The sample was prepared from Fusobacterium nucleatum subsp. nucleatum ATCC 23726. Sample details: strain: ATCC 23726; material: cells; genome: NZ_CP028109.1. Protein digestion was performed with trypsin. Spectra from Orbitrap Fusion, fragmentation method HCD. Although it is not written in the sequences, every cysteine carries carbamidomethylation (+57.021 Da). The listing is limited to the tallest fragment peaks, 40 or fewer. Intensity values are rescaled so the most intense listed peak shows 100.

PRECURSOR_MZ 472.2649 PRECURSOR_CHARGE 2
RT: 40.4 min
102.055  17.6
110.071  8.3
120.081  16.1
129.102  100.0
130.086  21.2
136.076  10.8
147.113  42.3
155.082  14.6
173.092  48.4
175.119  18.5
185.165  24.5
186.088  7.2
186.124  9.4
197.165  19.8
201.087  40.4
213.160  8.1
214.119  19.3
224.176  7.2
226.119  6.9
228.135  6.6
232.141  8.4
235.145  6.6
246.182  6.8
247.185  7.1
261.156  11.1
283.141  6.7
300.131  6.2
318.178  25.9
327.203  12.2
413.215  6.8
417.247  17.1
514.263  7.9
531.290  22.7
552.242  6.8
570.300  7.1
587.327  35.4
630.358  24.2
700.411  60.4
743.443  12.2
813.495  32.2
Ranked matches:
* AEIVNVGNK (high)
Modifications: none; Theoretical neutral mass: 942.5134 Da; Error: +1.9 ppm; Source protein: Cell division protein SepF (HMPREF0397_0089, D5RA54); Order not fixed by the main ion series: A1-E2
What each peak is:
* 129.102 = y1-H2O
* 173.092 = a2
* 147.113 = y1
* 201.087 = b2
* 318.178 = y3
* 630.358 = y6
* 531.290 = y5
* 130.086 = y1-NH3
* 102.055 = E immonium
* 417.247 = y4
* 327.203 = int(IVN)
* 743.443 = y7
* 261.156 = y2
* 514.263 = y5-NH3